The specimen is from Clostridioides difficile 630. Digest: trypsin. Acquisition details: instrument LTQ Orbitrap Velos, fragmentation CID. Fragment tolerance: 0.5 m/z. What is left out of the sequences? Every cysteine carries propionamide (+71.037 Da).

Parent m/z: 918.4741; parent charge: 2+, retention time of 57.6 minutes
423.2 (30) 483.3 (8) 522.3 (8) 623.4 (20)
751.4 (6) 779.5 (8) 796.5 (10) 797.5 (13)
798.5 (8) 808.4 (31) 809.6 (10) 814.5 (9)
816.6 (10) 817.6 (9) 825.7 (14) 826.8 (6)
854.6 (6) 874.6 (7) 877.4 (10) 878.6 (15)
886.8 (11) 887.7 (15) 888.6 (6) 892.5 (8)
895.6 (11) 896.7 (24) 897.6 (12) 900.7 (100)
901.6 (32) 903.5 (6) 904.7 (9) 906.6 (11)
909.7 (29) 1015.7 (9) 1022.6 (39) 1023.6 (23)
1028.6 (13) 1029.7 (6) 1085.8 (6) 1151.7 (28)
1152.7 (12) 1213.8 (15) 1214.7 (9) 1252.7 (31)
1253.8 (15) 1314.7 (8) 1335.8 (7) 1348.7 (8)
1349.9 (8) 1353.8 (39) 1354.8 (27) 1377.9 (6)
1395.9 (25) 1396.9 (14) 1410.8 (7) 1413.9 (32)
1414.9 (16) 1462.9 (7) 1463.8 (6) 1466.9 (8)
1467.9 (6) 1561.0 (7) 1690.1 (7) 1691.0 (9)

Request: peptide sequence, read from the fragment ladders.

Taking the precursor at m/z 918.4741 with its charge of 2+, we get a neutral mass of 1834.934 Da.

y series, reading in from the C-terminus, initial value water plus a proton (19.018):
y? 423.2: +404.2 = an unread stretch
y? 522.3: +99.1 = V
y? 623.4: +101.1 = T
y? 751.4: +128.0 = K/Q
y? 808.4: +57.0 = G
y? 1022.6: +214.2 = maybe D + V, or L/I + T; order not shown
y? 1151.7: +129.1 = E
y? 1252.7: +101.0 = T
y? 1353.8: +101.1 = T
y? 1466.9: +113.1 = L/I
Going from the last y ion to the whole peptide (MH+): 369.0 = an unread stretch

b ions, from the N-terminus, starting at a proton (1.007):
b? 483.3: +482.3 = an unread stretch
b? 814.5: +331.2 = an unread stretch
b? 1028.6: +214.1 = maybe D + V, or L/I + T; order not shown
b? 1085.8: +57.2 = G
b? 1213.8: +128.0 = K/Q
b? 1314.7: +100.9 = T
b? 1413.9: +99.2 = V
b? 1561.0: +147.1 = F
b? 1690.1: +129.1 = E
Final b -> MH+ less water: 127.8 = K/Q

That gives [gap 369.0]LTTE[gap 214.1]G(K/Q)TVFE(K/Q); these steps do not settle the rest. Each L may be isoleucine.

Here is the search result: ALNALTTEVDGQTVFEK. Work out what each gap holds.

369.0 Da is ALNA, whose residues add up to 369.201.
214.1 Da is VD, whose residues add up to 214.095.
Calculated mass 1834.931 Da; observed 1834.934 Da.

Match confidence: near certain, 99%
Assignments: 423.2 y(3) | 483.3 b(5) | 522.3 y(4) | 623.4 y(5) | 751.4 y(6) | 796.5 b(8)-18 | 797.5 b(8)-17 | 798.5 b(8)-17 iso1 | 808.4 y(7) | 809.6 y(7) iso1 | 814.5 b(8) | 895.6 b(9)-18 | 896.7 b(9)-17 | 897.6 b(9)-17 iso1 | 906.6 y(8)-17 | 909.7 prec-18(2+) | 1022.6 y(9) | 1023.6 y(9) iso1 | 1028.6 b(10) | 1029.7 b(10) iso1 | 1085.8 b(11) | 1151.7 y(10) | 1152.7 y(10) iso1 | 1213.8 b(12) | 1214.7 b(12) iso1 | 1252.7 y(11) | 1253.8 y(11) iso1 | 1314.7 b(13) | 1335.8 y(12)-18 | 1353.8 y(12) | 1354.8 y(12) iso1 | 1395.9 b(14)-18 | 1413.9 b(14) | 1414.9 b(14) iso1 | 1466.9 y(13) | 1467.9 y(13) iso1 | 1561.0 b(15) | 1690.1 b(16)